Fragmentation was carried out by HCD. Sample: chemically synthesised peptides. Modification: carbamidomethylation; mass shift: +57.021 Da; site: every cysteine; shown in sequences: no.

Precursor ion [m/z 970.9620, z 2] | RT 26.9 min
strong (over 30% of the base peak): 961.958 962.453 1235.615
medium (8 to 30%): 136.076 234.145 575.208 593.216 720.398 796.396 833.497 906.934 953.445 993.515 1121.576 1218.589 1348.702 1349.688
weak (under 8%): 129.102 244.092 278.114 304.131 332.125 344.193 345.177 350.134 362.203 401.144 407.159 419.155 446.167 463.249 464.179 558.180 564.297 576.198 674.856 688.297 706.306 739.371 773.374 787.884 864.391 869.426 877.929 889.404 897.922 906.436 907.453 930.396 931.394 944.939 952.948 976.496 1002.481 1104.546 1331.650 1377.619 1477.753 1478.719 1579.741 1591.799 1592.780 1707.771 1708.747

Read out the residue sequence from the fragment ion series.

The 2+ precursor ion, m/z 970.9620, has neutral mass 1939.909 Da.

y ions in order from the C-terminus, measured from water plus a proton (19.018):
y2 234.145: +215.127 = possibly K + S (order not shown)
y3 362.203: +128.058 = Q
y4 463.249: +101.046 = T
y5 564.297: +101.048 = T
y6 720.398: +156.101 = R
y7 833.497: +113.099 = L/I
y8 993.515: +160.018 = C(+57.02)
y9 1121.576: +128.061 = Q
y10 1235.615: +114.039 = N
y11 1348.702: +113.087 = L/I
y12 1477.753: +129.051 = E
y13 1591.799: +114.046 = N
How far from the last y ion to MH+? 349.12 = a gap (residues unknown)

Reading from the N-terminal end, the b series starts at a proton (1.007):
b 350.134: +349.127 = possibly W + Y (order not shown)
b 464.179: +114.045 = N
b 593.216: +129.037 = E
b 706.306: +113.090 = L/I
b 1377.619: +671.313 = a gap (residues unknown)
b 1707.771: +330.152 = a gap (residues unknown)
Whole peptide (MH+, less water) minus the last b ion: 215.14 = possibly K + S (order not shown)

So far the sequence reads <349.127>NELNQCLRTTQ<215.127>, with masses in place of the unread parts. Any L could be I.

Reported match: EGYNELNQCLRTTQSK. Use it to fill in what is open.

349.127: EGY, 349.127 by calculation
215.127: SK, 215.127 by calculation
Calculated mass 1939.906 Da; observed 1939.909 Da.

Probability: 99%
Identified fragments: 962.453 p-NH3^2+, 961.958 p-H2O^2+, 1235.615 y10, 575.208 b5-H2O, 1348.702 y11, 993.515 y8, 720.398 y6, 1121.576 y9, 796.396 y13^2+, 234.145 y2, 136.076 Y immonium, 833.497 y7, 906.934 y15^2+ isotope, 593.216 b5, 1218.589 y10-NH3, 564.297 y5, 244.092 internal NE, 877.929 y14^2+, 1377.619 b11, 362.203 y3, 906.436 y15^2+, 674.856 y11^2+, 576.198 b5-NH3, 463.249 y4, 1104.546 y9-NH3, 1477.753 y12, 464.179 b4, 897.922 b15^2+, 787.884 y13-NH3^2+, 1579.741 b13, 129.102 y1-H2O, 739.371 y12^2+, 278.114 internal YN, 446.167 b4-H2O, 1707.771 b14, 344.193 y3-H2O, 407.159 internal YNE, 688.297 b6-H2O, 345.177 y3-NH3, 976.496 y8-NH3, 931.394 b8-NH3, 930.396 b8-H2O, 350.134 b3, 706.306 b6, 889.404 b15-NH3^2+, 869.426 y14-NH3^2+, 1591.799 y13, 332.125 b3-H2O